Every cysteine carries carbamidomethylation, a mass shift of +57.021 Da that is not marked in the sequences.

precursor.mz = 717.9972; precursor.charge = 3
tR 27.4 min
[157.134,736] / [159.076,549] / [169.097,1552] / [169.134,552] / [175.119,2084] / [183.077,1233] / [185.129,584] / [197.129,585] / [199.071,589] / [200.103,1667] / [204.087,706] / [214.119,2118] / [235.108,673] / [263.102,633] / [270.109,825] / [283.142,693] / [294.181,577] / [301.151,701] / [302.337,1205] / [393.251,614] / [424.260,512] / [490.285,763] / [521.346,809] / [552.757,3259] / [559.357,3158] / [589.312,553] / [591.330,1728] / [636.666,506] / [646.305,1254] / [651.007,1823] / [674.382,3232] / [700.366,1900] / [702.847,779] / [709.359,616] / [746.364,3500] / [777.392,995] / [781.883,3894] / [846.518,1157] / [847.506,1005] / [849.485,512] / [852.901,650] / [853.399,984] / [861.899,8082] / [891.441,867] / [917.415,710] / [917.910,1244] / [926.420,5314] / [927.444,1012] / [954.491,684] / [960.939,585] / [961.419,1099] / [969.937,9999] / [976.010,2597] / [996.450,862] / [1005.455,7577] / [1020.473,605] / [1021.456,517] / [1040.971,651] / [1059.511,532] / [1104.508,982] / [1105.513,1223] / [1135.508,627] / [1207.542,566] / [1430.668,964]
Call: AAASECASLRDENGETALMR - 0.99
Mods: only the fixed ones
Bond coverage: 16 of 19
Residues whose order the peaks leave open: G14-E15, A17-M19
Marked peaks: 175.119 -> y1, 490.285 -> y4, 591.330 -> y5, 777.392 -> y7, 891.441 -> y8, 1020.473 -> y9, 1135.508 -> y10, 646.305 -> y11^2, 702.847 -> y12^2, 746.364 -> y13^2, 781.883 -> y14^2, 861.899 -> y15^2, 926.420 -> y16^2, 969.937 -> y17^2, 1005.455 -> y18^2, 1040.971 -> y19^2, 214.119 -> b3, 301.151 -> b4, 852.901 -> y15-H2O^2, 917.415 -> y16-H2O^2, 917.910 -> y16-NH3^2, 960.939 -> y17-H2O^2, 961.419 -> y17-NH3^2, 996.450 -> y18-H2O^2, 283.142 -> b4-H2O, 157.134 -> internal-AL-CO, 159.076 -> internal-AS, 185.129 -> internal-AL, 853.399 -> y15-H2O^2 M+1

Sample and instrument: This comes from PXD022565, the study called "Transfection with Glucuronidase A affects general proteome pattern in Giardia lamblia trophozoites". The sample is from Giardia duodenalis assemblage B. Recorded for this sample: strain: WBC6; material: trophozoites; genotype: wild type (untransfected); medium: modified TYI-S-33. Protein digestion was performed with trypsin. The spectra come from Q Exactive HF, and fragmentation was by HCD.